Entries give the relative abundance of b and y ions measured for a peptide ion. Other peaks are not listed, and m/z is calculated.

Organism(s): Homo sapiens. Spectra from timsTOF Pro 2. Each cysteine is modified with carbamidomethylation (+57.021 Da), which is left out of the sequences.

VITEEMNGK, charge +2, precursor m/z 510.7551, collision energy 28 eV
```
213.160=428 = b2
314.207=157 = b3
318.177=450 = y3
449.218=486 = y4
578.260=714 = y5
707.303=714 = y6
808.351=1000 = y7
921.435=71 = y8
```

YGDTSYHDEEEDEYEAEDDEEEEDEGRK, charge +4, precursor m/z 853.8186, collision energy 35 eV
```
336.119=760 = b3
360.235=373 = y3
437.167=547 = b4
489.278=307 = y4
496.220=613 = y8 2+
599.220=693 = b10 2+
663.741=320 = b11 2+
675.768=680 = y11 2+
721.255=160 = b12 2+
733.348=560 = y6
775.808=586 = y13 2+
785.776=854 = b13 2+
840.329=533 = y14 2+
862.390=547 = y7
921.861=720 = y15 2+
931.829=493 = b15 2+
986.382=1000 = y16 2+
1043.896=267 = y17 2+
1108.417=547 = y18 2+
1326.476=320 = b11
1550.609=147 = y13
```

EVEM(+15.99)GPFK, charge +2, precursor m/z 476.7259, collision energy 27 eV
```
294.181=440 = y2
358.161=266 = b3
391.234=303 = y3
448.255=321 = y4
562.218=716 = b5
595.291=431 = y5
724.333=1000 = y6
806.339=293 = b7
823.402=266 = y7
```

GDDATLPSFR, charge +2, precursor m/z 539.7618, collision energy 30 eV
```
288.083=316 = b3
322.187=63 = y2
359.120=161 = b4
460.167=276 = b5
506.272=1000 = y4
619.356=305 = y5
720.404=552 = y6
791.441=207 = y7
906.468=75 = y8
```

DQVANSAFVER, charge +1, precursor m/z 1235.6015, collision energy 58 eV
```
403.230=1000 = y3
414.198=808 = b4
528.241=519 = b5
615.273=231 = b6
621.336=404 = y5
686.310=461 = b7
708.367=442 = y6
833.379=596 = b8
893.448=423 = y8
932.447=789 = b9
1120.575=192 = y10
```

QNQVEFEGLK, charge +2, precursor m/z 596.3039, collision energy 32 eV
```
243.109=239 = b2
260.197=97 = y2
317.218=230 = y3
371.167=230 = b3
446.261=611 = y4
470.236=407 = b4
593.329=540 = y5
599.278=186 = b5
722.372=1000 = y6
821.440=655 = y7
875.389=398 = b7
949.499=195 = y8
1045.495=97 = b9
1063.542=372 = y9
```

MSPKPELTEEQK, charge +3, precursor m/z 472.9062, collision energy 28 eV
```
392.207=203 = b7 2+
404.214=356 = y3
487.245=1000 = y8 2+
533.257=881 = y4
551.293=169 = y9 2+
599.819=915 = y10 2+
634.304=678 = y5
643.335=813 = y11 2+
670.323=407 = b6
747.388=729 = y6
876.431=169 = y7
973.484=559 = y8
```

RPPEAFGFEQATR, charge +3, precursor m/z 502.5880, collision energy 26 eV
```
276.167=649 = y2
347.204=662 = y3
378.195=403 = b7 2+
404.701=805 = y7 2+
451.730=169 = b8 2+
475.262=559 = y4
480.257=286 = b4
516.251=779 = b9 2+
551.294=1000 = b5
604.305=844 = y5
698.362=351 = b6
751.373=325 = y6
755.383=597 = b7
808.395=468 = y7
902.452=584 = b8
1026.500=273 = y9
1031.495=338 = b9
```

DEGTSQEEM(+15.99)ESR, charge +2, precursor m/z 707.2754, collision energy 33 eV
```
245.077=1000 = b2
262.151=381 = y2
391.194=603 = y3
403.146=857 = b4
490.178=746 = b5
538.229=476 = y4
618.237=587 = b6
667.272=635 = y5
747.279=365 = b7
796.314=841 = y6
924.373=619 = y7
1011.405=1000 = y8
1112.452=793 = y9
```

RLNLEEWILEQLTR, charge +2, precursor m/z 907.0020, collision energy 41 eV
```
276.167=750 = y2
384.235=431 = b3
497.319=181 = b4
517.309=1000 = y4
626.362=389 = b5
646.352=306 = y5
755.405=778 = b6
759.436=625 = y6
872.520=347 = y7
941.484=139 = b7
1054.568=167 = b8
1058.599=528 = y8
1167.652=292 = b9
1296.695=361 = b10
```

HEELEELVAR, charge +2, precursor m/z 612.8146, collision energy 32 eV
```
267.109=384 = b2
345.224=344 = y3
396.151=525 = b3
458.309=525 = y4
509.235=1000 = b4
587.351=222 = y5
638.278=565 = b5
716.394=394 = y6
767.321=414 = b6
829.478=404 = y7
880.405=293 = b7
958.520=202 = y8
1087.563=212 = y9
```

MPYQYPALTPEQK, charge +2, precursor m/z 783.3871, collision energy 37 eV
```
392.164=1000 = b3
501.267=217 = y4
520.222=717 = b4
602.314=217 = y5
683.286=543 = b5
883.488=217 = y8
964.460=457 = b8
1046.552=478 = y9
```

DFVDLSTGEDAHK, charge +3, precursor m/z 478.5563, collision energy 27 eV
```
235.622=528 = y4 2+
263.103=392 = b2
284.172=184 = y2
362.171=384 = b3
422.693=1000 = y8 2+
470.236=208 = y4
477.198=184 = b4
479.235=344 = y9 2+
536.749=472 = y10 2+
586.283=208 = y11 2+
599.278=416 = y5
656.300=336 = y6
757.348=256 = y7
844.380=352 = y8
957.464=240 = y9
1072.491=256 = y10
```